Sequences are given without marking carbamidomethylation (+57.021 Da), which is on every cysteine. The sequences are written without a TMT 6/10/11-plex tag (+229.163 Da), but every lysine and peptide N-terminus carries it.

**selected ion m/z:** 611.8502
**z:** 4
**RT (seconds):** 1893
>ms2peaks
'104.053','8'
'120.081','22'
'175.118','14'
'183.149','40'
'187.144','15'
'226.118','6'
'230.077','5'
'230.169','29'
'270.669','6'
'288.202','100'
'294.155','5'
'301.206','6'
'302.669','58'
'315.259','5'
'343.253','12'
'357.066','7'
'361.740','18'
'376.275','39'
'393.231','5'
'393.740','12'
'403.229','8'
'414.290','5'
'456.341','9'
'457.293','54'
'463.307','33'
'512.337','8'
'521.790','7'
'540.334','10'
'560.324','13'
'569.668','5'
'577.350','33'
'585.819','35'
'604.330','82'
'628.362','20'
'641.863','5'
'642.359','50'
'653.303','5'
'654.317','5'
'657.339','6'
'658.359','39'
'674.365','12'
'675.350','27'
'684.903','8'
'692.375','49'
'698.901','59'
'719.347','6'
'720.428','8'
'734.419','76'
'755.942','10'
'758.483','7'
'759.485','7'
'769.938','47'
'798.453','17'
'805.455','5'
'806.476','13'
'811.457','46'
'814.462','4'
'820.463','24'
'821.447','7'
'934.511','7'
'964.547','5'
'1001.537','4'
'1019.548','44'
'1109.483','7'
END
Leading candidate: AIEDLRDQILAATIDNSK
P(correct): 99%
Mods: only the fixed ones | Backbone bonds with an ion: 14 of 17 | Residues whose order the peaks leave open: E3-D4, L5-D7
Ions assigned: b11++ at 734.419, b10++ at 698.901, b9++ at 642.359, y4+ at 692.375, b12++ at 769.938, b13-H2O++ at 811.457, b4+ at 658.359, y1+ at 376.275, b8++ at 585.819, y2+ at 463.307, y3+ at 577.350, cleaved tag at 230.169, y4-NH3+ at 675.350, b13++ at 820.463, y3-NH3+ at 560.324, y4-H2O+ at 674.365, y5++ at 403.229, b7++ at 521.790, b15++ at 934.511, b1+ at 301.206, y5+ at 805.455, b2+ at 414.290, internal-DN at 230.077

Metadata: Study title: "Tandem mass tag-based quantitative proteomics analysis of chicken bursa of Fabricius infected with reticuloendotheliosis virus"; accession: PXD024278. This sample is of Gallus gallus origin. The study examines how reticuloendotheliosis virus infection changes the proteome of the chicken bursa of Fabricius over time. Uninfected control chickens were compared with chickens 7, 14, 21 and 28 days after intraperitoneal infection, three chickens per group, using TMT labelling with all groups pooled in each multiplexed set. Experimental condition: strain: specific-pathogen-free chicken; material: bursa of Fabricius; fraction: 5. Digestion of the proteins employed trypsin. Note that the data were acquired on Q Exactive Plus with HCD fragmentation.